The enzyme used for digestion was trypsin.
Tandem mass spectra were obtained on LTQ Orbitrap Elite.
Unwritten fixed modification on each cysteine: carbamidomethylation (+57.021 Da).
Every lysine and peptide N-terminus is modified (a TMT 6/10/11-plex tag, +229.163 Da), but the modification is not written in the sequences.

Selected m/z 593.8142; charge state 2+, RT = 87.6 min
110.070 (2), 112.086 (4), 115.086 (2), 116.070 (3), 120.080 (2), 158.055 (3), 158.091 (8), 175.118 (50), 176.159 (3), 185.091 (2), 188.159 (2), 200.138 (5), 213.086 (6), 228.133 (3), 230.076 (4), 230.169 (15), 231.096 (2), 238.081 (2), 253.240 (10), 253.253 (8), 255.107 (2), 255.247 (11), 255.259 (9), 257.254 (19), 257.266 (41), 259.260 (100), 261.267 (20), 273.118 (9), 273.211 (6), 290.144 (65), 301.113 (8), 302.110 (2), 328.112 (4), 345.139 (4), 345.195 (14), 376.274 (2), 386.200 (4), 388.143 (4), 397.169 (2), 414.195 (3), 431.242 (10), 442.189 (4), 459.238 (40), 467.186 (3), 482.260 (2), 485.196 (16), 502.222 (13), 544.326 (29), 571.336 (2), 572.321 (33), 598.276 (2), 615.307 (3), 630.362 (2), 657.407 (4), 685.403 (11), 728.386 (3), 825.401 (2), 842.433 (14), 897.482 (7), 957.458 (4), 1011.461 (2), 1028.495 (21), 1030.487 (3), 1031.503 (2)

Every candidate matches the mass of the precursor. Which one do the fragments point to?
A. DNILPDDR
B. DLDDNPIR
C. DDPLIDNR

A, i.e. DNILPDDR. b and y ions matched in the spectrum: 11 for A, 3 for B and 4 for C.

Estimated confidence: confident
Annotation: 112.09 is R-NH3 immonium, 158.09 is y1-NH3, 175.12 is y1, 185.09 is internal-PD-CO, 200.14 is internal-NI-CO, 213.09 is internal-PD, 228.13 is internal-NI, 230.17 is cleaved tag, 273.12 is y2-NH3, 290.14 is y2, 328.11 is internal-PDD, 345.20 is b1, 388.14 is y3-NH3, 431.24 is a2, 459.24 is b2, 485.20 is y4-NH3, 502.22 is y4, 544.33 is a3, 572.32 is b3, 598.28 is y5-NH3, 615.31 is y5, 657.41 is a4, 685.40 is b4, 728.39 is y6, 825.40 is y7-NH3, 842.43 is y7, 897.48 is b6